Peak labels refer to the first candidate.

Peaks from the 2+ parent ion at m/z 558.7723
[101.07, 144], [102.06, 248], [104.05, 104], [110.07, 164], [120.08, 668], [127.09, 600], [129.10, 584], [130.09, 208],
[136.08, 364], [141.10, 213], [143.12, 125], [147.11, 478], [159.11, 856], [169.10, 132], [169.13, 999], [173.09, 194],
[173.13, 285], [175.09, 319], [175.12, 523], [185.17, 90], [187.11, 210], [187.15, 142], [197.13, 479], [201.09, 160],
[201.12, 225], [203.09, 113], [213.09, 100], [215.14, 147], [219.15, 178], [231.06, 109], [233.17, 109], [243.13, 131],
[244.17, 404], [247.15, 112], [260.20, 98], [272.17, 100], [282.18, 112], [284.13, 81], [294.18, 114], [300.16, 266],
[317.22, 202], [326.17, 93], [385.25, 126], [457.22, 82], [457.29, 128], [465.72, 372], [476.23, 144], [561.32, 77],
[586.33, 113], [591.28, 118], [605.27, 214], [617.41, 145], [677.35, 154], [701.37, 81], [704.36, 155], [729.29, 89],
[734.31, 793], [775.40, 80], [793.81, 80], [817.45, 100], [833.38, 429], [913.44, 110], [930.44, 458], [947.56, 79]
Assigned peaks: 102.06 [E immonium], 159.11 [a2], 169.10 [b2-H2O], 175.12 [y1], 187.11 [b2], 326.17 [int. PVE], 465.72 [y7^2+], 476.23 [y3], 605.27 [y4], 734.31 [y5], 833.38 [y6], 930.44 [y7]
Putative peptide: SVPVEEWDR (0.99)
Molecular formula: C49H73N13O17; Theoretical neutral mass: 1115.5247 Da; Share of listed intensity explained: 30%; Backbone bonds with an ion: 6 of 8; Protein: E3 ubiquitin ligase complex SCF subunit (SKP1, Q59WE2); Order not shown by the fragments: S1-V2, W7-D8

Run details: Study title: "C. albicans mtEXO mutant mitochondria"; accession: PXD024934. The sample material stems from Candida albicans. Conditions of this sample: material: isolated mitochondria; extract: FASP trypsin digest. The peptides come from proteins digested with trypsin. Instrument: LTQ Orbitrap Elite (fragmentation by HCD).